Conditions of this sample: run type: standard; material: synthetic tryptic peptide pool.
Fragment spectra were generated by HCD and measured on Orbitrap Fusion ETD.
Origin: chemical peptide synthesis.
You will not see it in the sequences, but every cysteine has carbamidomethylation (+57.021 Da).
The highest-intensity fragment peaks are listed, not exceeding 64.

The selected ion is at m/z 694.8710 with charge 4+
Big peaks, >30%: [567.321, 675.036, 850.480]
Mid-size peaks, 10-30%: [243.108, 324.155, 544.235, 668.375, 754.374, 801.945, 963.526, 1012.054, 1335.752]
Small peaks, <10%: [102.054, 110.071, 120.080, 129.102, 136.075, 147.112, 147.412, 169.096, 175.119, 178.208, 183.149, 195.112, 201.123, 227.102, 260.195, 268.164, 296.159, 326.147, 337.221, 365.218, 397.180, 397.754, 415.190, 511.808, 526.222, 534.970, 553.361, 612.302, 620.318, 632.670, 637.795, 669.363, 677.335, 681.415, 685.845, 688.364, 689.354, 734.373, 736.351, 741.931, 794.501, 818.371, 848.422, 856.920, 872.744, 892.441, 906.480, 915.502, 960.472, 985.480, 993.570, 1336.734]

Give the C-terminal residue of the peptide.
Lysine (K).

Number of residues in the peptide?
Residues: 25.

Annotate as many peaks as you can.
147.112 → y1
553.361 → y4
681.415 → y5
794.501 → y6
397.754 → y6++
511.808 → y8++
1335.752 → y11
668.375 → y11++
801.945 → y14++
534.970 → y14+++
850.480 → y15++
567.321 → y15+++
963.526 → y17++
1012.054 → y18++
675.036 → y18+++
243.108 → b2
415.190 → b4
544.235 → b5
754.374 → b7
129.102 → y1-H2O
326.147 → b3-H2O
397.180 → b4-H2O
526.222 → b5-H2O
169.096 → PA internal
195.112 → PP internal
227.102 → EP internal
268.164 → PAV internal
324.155 → PPE internal
365.218 → PPAV internal
102.054 → imm E
110.071 → imm H
1336.734 → y11 M+1

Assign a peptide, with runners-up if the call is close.
NQTAEPLPPEPPAVPSEVELQHLRK
Probability correct: 99%

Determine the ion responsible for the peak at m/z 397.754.
m/z 397.754 is assigned as y6++, that is, the last 6 residues (LQHLRK), charge 2+.

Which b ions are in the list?
b2, b4, b5 and b7.

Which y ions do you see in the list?
y1, y4, y5, y6, y8, y11, y14, y15, y17 and y18.